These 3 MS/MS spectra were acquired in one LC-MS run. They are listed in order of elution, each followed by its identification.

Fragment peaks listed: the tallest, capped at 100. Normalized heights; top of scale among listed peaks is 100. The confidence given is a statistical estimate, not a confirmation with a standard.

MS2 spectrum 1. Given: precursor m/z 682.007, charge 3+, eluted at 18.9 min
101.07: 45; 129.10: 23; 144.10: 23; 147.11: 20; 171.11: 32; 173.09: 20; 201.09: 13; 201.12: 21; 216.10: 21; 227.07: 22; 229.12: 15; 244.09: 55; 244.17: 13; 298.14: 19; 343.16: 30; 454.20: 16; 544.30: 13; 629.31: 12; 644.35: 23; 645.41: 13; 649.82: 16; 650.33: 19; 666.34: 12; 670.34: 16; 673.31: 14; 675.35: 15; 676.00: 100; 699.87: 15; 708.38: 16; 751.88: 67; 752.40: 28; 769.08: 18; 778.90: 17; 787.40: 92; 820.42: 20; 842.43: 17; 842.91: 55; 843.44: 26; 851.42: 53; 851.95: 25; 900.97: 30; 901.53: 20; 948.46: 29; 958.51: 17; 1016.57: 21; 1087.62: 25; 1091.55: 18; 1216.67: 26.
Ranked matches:
1. QDVQASQAEADQQQTRLK 0.99
Theoretical neutral mass: 2042.9981 Da | Matched intensity: 59% | Backbone bonds with an ion: 9 of 17
What each peak is: 101.07 (a1) | 129.10 (y1-H2O) | 147.11 (y1) | 173.09 (AE-CO internal) | 201.09 (AE internal) | 216.10 (a2) | 227.07 (b2-NH3) | 244.09 (b2) | 343.16 (b3) | 454.20 (b4-NH3) | 544.30 (y9²⁺) | 644.35 (y11²⁺) | 645.41 (y5) | 676.00 (parent-H2O³⁺) | 751.88 (y13²⁺) | 787.40 (y14²⁺) | 842.43 (y15-H2O²⁺) | 842.91 (y15-NH3²⁺) | 851.42 (y15²⁺) | 900.97 (y16²⁺) | 901.53 (y7)

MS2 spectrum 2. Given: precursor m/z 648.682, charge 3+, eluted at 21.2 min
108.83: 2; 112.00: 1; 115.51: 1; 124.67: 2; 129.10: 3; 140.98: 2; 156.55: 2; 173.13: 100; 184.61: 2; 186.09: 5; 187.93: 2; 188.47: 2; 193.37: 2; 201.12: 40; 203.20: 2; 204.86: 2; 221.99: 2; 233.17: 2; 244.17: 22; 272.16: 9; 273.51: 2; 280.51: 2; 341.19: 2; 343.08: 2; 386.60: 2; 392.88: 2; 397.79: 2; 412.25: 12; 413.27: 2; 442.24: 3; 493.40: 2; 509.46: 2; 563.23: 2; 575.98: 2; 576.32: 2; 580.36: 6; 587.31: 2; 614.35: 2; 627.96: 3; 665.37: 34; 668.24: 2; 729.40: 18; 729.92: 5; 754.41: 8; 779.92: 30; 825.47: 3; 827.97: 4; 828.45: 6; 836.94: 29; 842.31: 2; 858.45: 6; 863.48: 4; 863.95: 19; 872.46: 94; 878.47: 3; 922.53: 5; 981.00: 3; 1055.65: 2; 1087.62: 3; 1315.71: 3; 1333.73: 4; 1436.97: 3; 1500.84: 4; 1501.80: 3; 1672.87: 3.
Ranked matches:
1. SLANTQPRGPPASSPAPAPK 0.90
Theoretical neutral mass: 1943.0225 Da | Matched intensity: 77% | Backbone bonds with an ion: 8 of 19
What each peak is: 129.10 (y1-H2O) | 173.13 (a2) | 186.09 (AN internal) | 201.12 (b2) | 244.17 (y2) | 272.16 (b3) | 412.25 (y4) | 587.31 (b12-NH3²⁺) | 665.37 (y14²⁺) | 729.40 (y15²⁺) | 754.41 (y8) | 779.92 (y16²⁺) | 836.94 (y17²⁺) | 863.95 (y18-NH3²⁺) | 872.46 (y18²⁺) | 1672.87 (y17)

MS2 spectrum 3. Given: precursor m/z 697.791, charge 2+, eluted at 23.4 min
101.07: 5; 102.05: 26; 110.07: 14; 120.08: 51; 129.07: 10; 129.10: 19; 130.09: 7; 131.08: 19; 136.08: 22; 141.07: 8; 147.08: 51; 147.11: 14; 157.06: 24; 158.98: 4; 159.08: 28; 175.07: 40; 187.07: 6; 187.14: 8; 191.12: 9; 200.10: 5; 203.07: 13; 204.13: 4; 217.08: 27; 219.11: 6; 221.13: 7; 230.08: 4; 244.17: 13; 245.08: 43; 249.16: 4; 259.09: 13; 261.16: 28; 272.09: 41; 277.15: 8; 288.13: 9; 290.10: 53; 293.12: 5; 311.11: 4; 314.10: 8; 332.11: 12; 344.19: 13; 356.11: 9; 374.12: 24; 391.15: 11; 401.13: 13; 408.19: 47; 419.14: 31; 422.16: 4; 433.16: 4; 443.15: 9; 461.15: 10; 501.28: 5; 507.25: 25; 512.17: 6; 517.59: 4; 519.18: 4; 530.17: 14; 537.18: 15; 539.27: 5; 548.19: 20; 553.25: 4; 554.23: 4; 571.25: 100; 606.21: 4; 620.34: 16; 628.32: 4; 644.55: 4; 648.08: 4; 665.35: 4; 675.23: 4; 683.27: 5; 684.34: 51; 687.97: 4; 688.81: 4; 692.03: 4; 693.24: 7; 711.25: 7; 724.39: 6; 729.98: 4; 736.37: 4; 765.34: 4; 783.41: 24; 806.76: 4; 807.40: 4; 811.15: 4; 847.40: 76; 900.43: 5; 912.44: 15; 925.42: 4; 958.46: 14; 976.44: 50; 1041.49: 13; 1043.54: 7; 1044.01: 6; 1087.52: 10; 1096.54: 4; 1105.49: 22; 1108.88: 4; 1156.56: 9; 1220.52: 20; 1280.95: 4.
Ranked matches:
1. SSDEEYIYM(+15.99)NK 0.99
Theoretical neutral mass: 1393.5708 Da | Matched intensity: 73% | Backbone bonds with an ion: 9 of 10
What each peak is: 102.05 (E immonium) | 129.10 (y1-H2O) | 130.09 (y1-NH3) | 136.08 (Y immonium) | 147.08 (a2) | 147.11 (y1) | 157.06 (b2-H2O) | 175.07 (b2) | 203.07 (SD internal) | 217.08 (DE-CO internal) | 245.08 (DE internal) | 249.16 (YI-CO internal) | 259.09 (EE internal) | 261.16 (y2) | 272.09 (b3-H2O) | 277.15 (YI internal) | 290.10 (b3) | 311.11 (YM(+15.99) internal) | 314.10 (SDE-H2O internal) | 332.11 (SDE internal) | 344.19 (y3-CH4SO) | 356.11 (DEE-H2O internal) | 374.12 (DEE internal) | 401.13 (b4-H2O) | 408.19 (y3) | 419.14 (b4) | 461.15 (SDEE internal) | 507.25 (y4-CH4SO) | 530.17 (b5-H2O) | 537.18 (DEEY internal) | 548.19 (b5) | 553.25 (y8²⁺) | 554.23 (y4-NH3) | 571.25 (y4) | 620.34 (y5-CH4SO) | 684.34 (y5) | 693.24 (b6-H2O) | 711.25 (b6) | 783.41 (y6-CH4SO) | 847.40 (y6) | 912.44 (y7-CH4SO) | 976.44 (y7) | 1041.49 (y8-CH4SO) | 1105.49 (y8) | 1220.52 (y9)

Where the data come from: Organism of origin: Homo sapiens. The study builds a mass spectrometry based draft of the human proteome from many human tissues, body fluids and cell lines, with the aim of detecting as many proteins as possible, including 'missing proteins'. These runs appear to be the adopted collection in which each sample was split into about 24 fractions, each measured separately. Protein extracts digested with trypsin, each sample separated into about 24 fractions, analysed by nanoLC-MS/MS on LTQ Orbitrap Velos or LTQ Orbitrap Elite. Fragmentation used: HCD.